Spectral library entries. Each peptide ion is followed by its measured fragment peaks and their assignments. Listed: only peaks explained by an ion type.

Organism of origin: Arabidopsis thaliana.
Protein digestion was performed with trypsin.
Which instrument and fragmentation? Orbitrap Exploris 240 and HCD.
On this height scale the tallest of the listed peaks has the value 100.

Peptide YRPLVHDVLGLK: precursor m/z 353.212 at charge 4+
> x 110.072; intensity 33; annotation imm H
> x 129.102; intensity 54; annotation y1-H2O
> x 130.087; intensity 52; annotation y1-NH3
> x 136.076; intensity 30; annotation imm Y
> x 143.118; intensity 22; annotation int LG-CO
> x 147.113; intensity 72; annotation y1
> x 171.115; intensity 5; annotation int LG
> x 183.149; intensity 9; annotation int PL-CO
> x 211.144; intensity 5; annotation int PL
> x 242.188; intensity 5; annotation y2-H2O
> x 253.093; intensity 17; annotation int HD
> x 260.198; intensity 16; annotation y2
> x 294.183; intensity 6; annotation y8(3+)
> x 303.143; intensity 19; annotation b2-NH3
> x 317.220; intensity 37; annotation y3
> x 320.174; intensity 11; annotation b2
> x 383.723; intensity 17; annotation b6(2+)
> x 391.234; intensity 10; annotation y7(2+)
> x 430.300; intensity 6; annotation y4
> x 441.235; intensity 100; annotation b7(2+)
> x 490.770; intensity 11; annotation b8(2+)
> x 629.385; intensity 16; annotation b5
Confidence: high, 99%